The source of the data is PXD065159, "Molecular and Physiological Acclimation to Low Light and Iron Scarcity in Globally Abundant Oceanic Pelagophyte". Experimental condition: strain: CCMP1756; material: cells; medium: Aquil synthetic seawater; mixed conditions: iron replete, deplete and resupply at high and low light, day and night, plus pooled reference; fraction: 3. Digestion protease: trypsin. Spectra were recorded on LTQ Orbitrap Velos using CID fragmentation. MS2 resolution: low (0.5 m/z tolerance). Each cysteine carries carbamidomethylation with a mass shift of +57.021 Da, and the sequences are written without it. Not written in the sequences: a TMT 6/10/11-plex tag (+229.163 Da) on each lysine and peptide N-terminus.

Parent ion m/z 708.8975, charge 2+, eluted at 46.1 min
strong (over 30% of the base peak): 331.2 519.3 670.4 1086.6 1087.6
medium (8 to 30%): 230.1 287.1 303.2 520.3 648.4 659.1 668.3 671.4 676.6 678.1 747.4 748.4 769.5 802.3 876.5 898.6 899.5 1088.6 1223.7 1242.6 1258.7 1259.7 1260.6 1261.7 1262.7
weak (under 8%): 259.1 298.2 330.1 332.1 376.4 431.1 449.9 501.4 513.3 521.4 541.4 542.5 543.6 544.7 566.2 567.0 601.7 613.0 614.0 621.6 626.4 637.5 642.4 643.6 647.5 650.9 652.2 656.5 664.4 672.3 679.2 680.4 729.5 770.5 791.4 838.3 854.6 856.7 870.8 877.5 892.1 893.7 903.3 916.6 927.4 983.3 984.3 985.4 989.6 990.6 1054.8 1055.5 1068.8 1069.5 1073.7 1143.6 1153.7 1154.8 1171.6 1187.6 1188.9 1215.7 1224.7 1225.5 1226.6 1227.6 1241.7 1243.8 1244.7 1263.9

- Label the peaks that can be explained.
  519.3 y5
648.4 y6
747.4 y7
876.5 y8
989.6 y9
1086.6 y10
331.2 b1
541.4 b3
670.4 b4
769.5 b5
898.6 b6
1171.6 b9
1242.6 b10
501.4 y5-H2O
729.5 y7-H2O
1069.5 y10-NH3
1153.7 b9-H2O
303.2 a1
513.3 a3
642.4 a4
1143.6 a9
520.3 y5 iso1
542.5 b3 iso1
671.4 b4 iso1
748.4 y7 iso1
770.5 b5 iso1
877.5 y8 iso1
899.5 b6 iso1
990.6 y9 iso1
1087.6 y10 iso1
1243.8 b10 iso1

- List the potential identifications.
  TPLEVESSVAR
Est. probability: 99%